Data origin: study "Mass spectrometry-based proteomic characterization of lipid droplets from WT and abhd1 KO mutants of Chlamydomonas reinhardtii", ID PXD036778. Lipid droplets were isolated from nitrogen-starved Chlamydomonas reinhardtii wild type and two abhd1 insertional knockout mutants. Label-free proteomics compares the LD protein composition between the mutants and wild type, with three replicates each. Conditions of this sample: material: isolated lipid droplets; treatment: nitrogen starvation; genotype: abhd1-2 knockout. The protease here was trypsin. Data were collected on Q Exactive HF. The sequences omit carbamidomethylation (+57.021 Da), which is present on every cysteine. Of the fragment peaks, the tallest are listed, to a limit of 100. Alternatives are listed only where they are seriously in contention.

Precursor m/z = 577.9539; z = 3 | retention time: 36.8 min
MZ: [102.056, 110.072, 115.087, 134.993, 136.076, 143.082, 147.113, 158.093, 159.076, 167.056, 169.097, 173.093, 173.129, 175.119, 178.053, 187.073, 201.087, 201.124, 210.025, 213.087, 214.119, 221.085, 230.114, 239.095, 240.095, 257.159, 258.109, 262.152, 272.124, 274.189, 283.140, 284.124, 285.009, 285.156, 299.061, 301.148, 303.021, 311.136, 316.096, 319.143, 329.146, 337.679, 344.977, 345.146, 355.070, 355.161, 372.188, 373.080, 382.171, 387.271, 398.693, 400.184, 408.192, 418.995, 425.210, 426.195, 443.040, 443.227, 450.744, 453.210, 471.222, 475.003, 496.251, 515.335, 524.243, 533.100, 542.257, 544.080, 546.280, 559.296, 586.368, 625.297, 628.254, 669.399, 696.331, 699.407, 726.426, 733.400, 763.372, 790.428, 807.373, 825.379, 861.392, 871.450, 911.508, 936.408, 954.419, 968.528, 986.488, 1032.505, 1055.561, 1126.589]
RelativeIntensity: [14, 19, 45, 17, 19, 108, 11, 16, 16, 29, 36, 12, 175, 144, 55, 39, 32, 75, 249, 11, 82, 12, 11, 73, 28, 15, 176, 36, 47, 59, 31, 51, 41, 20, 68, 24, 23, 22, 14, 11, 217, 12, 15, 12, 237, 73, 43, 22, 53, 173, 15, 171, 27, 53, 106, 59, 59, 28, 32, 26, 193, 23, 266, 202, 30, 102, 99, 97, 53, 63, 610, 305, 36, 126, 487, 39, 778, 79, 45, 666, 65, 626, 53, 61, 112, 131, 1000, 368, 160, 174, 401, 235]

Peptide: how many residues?
Residue count: 19.

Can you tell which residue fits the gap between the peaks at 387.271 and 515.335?
A gap of 128.064 fits glutamine (Q), residue mass 128.059.

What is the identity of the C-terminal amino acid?
Arginine (R).

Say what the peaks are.
y1 +R (175.119) | y2 +V (274.189) | y3 +L (387.271) | y4 +Q (515.335) | y5 +A (586.368) | y6 +M[Oxidation] (733.400) | y7 +G (790.428) | b2 +AA (143.082) | b3 +A (214.119) | b4 +D (329.146) | b5 +A (400.184) | b6 +A (471.222) | b7 +A (542.257) | y1-NH3 (158.093) | y2-NH3 (257.159) | y7-CH4SO (726.426) | y9-CH4SO (911.508) | y10-CH4SO (968.528) | y11-CH4SO (1055.561) | b4-H2O (311.136) | b5-H2O (382.171) | b6-H2O (453.210) | b7-H2O (524.243) | a2 (115.087) | a5 (372.188) | a6 (443.227) | int(AAS) (230.114) | int(AAD) (258.109) | int(AAAA) (285.156)

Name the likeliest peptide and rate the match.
{"AAADAAAASGGQGM[Oxidation]AQLVR": 0.99}
Looks chimeric with: SLEEAEAYSR (2+, m/z 577.77): b2 (201.124) | y2 (262.152) | y4 (496.251) | y5 (625.297) | y6 (696.331) | y7 (825.379) | y8 (954.419)